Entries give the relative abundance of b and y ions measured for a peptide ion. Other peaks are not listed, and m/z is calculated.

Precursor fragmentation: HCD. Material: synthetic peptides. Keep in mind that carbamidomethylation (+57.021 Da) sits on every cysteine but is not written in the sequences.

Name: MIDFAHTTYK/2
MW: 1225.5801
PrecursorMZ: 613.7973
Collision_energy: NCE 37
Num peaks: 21
147.11 53 y1
245.13 45 b2
310.18 38 y2
325.17 7 y5 2+
358.17 16 b6 2+
360.16 61 b3
360.69 5 y6 2+
411.22 43 y3
434.22 13 y7 2+
459.21 5 b8 2+
491.74 15 y8 2+
512.27 83 y4
548.28 6 y9 2+
578.26 4 b5
649.33 78 y5
715.32 5 b6
720.37 51 y6
816.37 4 b7
867.44 45 y7
982.46 100 y8
1095.55 17 y9

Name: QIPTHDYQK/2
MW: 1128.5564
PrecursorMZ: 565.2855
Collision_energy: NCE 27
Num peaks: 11
147.11 4 y1
242.15 23 b2
345.66 1 y5 2+
438.23 5 y3
444.71 44 y7 2+
501.26 2 y8 2+
553.26 4 y4
690.32 5 y5
791.37 3 y6
888.42 100 y7
983.46 1 b8

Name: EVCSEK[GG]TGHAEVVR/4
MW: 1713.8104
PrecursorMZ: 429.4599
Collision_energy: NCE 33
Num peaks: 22
175.12 22 y1
229.12 3 b2
274.19 11 y2
287.17 6 y5 2+
355.70 47 y6 2+
370.87 3 y9 3+
373.26 27 y3
384.21 36 y7 2+
389.15 1 b3
413.89 1 y10 3+
434.74 80 y8 2+
442.90 7 y11 3+
496.24 13 y12 3+
502.30 49 y4
555.80 38 y9 2+
573.34 100 y5
620.33 8 y10 2+
663.84 15 y11 2+
710.39 11 y6
743.86 2 y12 2+
767.42 23 y7
868.46 21 y8

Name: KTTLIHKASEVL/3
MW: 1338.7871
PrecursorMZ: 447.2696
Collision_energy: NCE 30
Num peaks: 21
132.10 100 y1
230.15 5 b2
231.17 12 y2
331.20 2 b3
347.72 2 b6 2+
392.22 3 y7 2+
411.76 3 b7 2+
444.28 8 b4
447.28 16 b8 2+
490.80 5 b9 2+
555.32 48 b10 2+
555.83 29 y10 2+
557.37 7 b5
604.85 36 b11 2+
606.35 5 y11 2+
646.38 2 y6
694.42 8 b6
783.44 3 y7
822.52 1 b7
980.59 2 b9
1109.63 1 b10

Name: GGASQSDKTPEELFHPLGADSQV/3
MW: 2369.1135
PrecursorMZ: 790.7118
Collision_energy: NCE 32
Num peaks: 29
115.05 6 b2
118.09 38 y1
186.09 28 b3
246.14 14 y2
273.12 24 b4
401.18 13 b5
488.21 6 b6
594.26 13 b12 2+
603.24 13 b7
650.80 8 b13 2+
724.34 4 b14 2+
731.33 20 b8
786.40 8 y8
792.87 41 b15 2+
832.38 73 b9
841.39 9 b16 2+
884.45 8 y16 2+
897.94 18 b17 2+
926.45 24 b18 2+
961.97 32 b19 2+
1019.48 100 b20 2+
1049.51 7 y19 2+
1058.47 7 b11
1063.00 35 b21 2+
1127.02 14 b22 2+
1187.52 12 b12
1300.60 7 b13
1447.67 22 b14
1584.73 34 b15

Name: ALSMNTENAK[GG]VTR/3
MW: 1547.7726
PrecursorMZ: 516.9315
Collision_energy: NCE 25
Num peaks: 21
175.12 3 y1
185.13 22 b2
272.16 4 b3
276.17 8 y2
309.19 2 y4 2+
344.71 2 y5 2+
375.24 11 y3
401.73 3 y6 2+
466.25 1 y7 2+
516.78 9 y8 2+
573.80 22 y9 2+
617.37 7 y4
639.32 12 y10 2+
682.83 100 y11 2+
687.84 1 b12 2+
688.41 6 y5
739.38 3 y12 2+
802.45 13 y6
931.50 7 y7
1032.54 7 y8
1146.59 5 y9

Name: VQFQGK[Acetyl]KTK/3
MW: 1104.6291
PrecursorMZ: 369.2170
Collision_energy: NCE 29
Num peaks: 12
147.11 18 y1
228.13 60 b2
248.16 18 y2
302.19 12 y5 2+
366.22 12 y6 2+
375.20 5 b3
376.26 12 y3
439.76 83 y7 2+
503.26 5 b4
546.36 8 y4
603.38 100 y5
731.44 18 y6

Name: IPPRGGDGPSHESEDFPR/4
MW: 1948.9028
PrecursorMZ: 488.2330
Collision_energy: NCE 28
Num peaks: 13
175.12 3 y1
211.14 5 b2
272.17 3 y2
419.24 14 y3
508.73 6 y8 2+
534.27 5 y4
580.60 81 y16 3+
600.77 2 y10 2+
612.95 100 y17 3+
629.28 18 y11 2+
663.31 4 y5
750.34 17 y6
879.38 10 y7

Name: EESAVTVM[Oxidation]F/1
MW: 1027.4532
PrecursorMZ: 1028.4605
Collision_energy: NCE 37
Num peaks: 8
166.09 52 y1
259.09 51 b2
313.12 100 y2
346.12 35 b3
412.19 6 y3
417.16 24 b4
516.23 5 b5
617.28 5 b6

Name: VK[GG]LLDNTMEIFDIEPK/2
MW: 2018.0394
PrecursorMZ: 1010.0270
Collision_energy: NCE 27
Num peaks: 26
244.17 100 y2
342.21 52 b2
373.21 27 y3
455.30 56 b3
486.29 28 y4
568.38 35 b4
601.32 22 y5
683.41 30 b5
748.39 28 y6
797.45 10 b6
861.47 22 y7
898.50 12 b7
960.49 39 y15 2+
990.51 28 y8
1029.54 8 b8
1121.55 37 y9
1158.58 15 b9
1222.60 32 y10
1271.67 19 b10
1336.65 45 y11
1418.73 9 b11
1451.67 85 y12
1564.76 73 y13
1646.85 13 b13
1677.84 86 y14
1775.89 18 b14

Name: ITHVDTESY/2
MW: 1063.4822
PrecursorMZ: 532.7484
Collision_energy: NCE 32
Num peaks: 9
182.08 100 y1
215.14 1 b2
269.11 43 y2
352.20 34 b3
451.27 17 b4
566.29 16 b5
667.34 11 b6
796.38 15 b7
883.42 9 b8

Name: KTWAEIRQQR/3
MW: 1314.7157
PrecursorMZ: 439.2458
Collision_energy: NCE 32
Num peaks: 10
175.12 8 y1
303.18 1 y2
350.71 21 y5 2+
415.24 2 y6 2+
431.24 5 y3
450.75 12 y7 2+
543.79 53 y8 2+
571.31 1 b9 2+
594.32 100 y9 2+
900.50 1 y7